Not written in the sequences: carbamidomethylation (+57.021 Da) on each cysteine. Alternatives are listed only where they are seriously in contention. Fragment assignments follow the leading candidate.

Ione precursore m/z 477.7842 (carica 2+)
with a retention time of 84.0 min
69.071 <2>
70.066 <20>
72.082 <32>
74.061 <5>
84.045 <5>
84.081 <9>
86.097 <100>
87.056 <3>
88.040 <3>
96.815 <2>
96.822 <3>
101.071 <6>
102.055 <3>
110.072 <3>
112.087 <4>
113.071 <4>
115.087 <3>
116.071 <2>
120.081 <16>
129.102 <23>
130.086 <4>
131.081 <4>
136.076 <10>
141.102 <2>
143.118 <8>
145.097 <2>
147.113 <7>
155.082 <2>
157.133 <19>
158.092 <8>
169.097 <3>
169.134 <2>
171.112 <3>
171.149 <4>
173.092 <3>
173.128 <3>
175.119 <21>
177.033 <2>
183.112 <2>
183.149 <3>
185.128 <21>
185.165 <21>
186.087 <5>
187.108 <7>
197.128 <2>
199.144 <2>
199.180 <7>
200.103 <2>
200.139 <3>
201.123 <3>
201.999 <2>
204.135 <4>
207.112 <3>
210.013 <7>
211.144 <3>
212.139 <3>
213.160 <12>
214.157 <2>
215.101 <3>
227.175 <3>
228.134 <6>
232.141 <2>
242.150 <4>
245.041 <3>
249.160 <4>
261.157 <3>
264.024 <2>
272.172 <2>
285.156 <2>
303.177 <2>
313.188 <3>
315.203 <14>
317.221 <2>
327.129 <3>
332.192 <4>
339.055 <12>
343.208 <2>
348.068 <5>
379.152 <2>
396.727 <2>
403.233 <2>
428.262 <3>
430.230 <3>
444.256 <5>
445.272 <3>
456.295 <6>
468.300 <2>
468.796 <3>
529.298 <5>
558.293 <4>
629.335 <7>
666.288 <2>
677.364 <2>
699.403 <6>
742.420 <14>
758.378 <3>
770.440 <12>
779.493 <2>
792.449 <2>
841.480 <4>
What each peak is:
- 147.113: y1+
- 315.203: y3+
- 430.230: y4+
- 529.298: y5+
- 699.403: y7+
- 770.440: y8+
- 841.480: y9+
- 185.128: b2+
- 313.188: b4+
- 129.102: y1-H2O+
- 130.086: y1-NH3+
- 200.139: y2-H2O+
- 201.123: y2-NH3+
- 157.133: a2+
- 200.103: internal-AAG
- 242.150: internal-AGI
- 70.066: imm(P)
- 72.082: imm(V)
- 84.081: imm(K-NH3)
- 86.097: imm(L/I)
- 88.040: imm(D)
Leading candidate: LAAGIVDPAK
Probability: 0.99
Modified residues: none
Elemental formula: C43H75N11O13
Intensity explained: 46%
Backbone bonds with an ion: 8 of 9
Measured neutral mass: 953.554 Da

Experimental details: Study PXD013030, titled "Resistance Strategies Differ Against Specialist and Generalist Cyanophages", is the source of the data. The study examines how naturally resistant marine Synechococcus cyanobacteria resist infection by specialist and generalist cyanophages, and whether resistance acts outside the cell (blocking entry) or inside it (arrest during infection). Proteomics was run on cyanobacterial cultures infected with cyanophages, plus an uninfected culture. The sample: organism: Synechococcus; treatment: uninfected. Proteolysis was carried out with trypsin. Acquired on Q Exactive with HCD.